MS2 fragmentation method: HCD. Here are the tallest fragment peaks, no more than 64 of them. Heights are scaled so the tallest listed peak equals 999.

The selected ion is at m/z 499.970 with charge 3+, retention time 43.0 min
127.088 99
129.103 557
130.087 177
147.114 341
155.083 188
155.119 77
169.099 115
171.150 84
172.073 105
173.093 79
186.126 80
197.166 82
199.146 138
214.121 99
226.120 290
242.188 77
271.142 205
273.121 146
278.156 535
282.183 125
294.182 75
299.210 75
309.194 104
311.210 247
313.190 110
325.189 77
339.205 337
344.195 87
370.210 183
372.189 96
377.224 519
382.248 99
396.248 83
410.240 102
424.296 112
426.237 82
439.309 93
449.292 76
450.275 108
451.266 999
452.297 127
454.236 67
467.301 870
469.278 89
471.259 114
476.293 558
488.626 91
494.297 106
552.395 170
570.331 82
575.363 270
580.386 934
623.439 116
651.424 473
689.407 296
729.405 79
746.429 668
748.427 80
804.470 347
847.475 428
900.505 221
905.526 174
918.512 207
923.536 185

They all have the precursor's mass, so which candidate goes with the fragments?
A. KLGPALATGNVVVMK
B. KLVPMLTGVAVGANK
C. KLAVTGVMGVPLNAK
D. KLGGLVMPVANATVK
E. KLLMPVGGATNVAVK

Answer A: KLGPALATGNVVVMK.

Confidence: 99%
Assigned peaks: 127.088 (int. GP-CO), 129.103 (y1-H2O), 130.087 (y1-NH3), 147.114 (y1), 155.083 (int. GP), 169.099 (int. PA), 171.150 (int. VV-CO), 172.073 (int. GN), 173.093 (int. AT), 186.126 (int. NV-CO), 199.146 (int. VV), 214.121 (int. NV), 226.120 (int. GPA), 242.188 (b2), 271.142 (int. GNV), 273.121 (int. TGN), 278.156 (y2), 282.183 (b3-NH3), 299.210 (b3), 313.190 (int. NVV), 339.205 (int. LGPA), 370.210 (int. GNVV), 372.189 (int. TGNV), 377.224 (y3), 396.248 (b9-H2O^2), 439.309 (a5), 449.292 (b5-H2O), 450.275 (b5-NH3), 467.301 (b5), 476.293 (y4), 494.297 (precursor-NH3^3), 552.395 (a6), 575.363 (y5), 580.386 (b6), 651.424 (b7), 689.407 (y6), 729.405 (y7-NH3), 746.429 (y7), 847.475 (y8), 900.505 (y9-H2O), 905.526 (b10-H2O), 918.512 (y9), 923.536 (b10)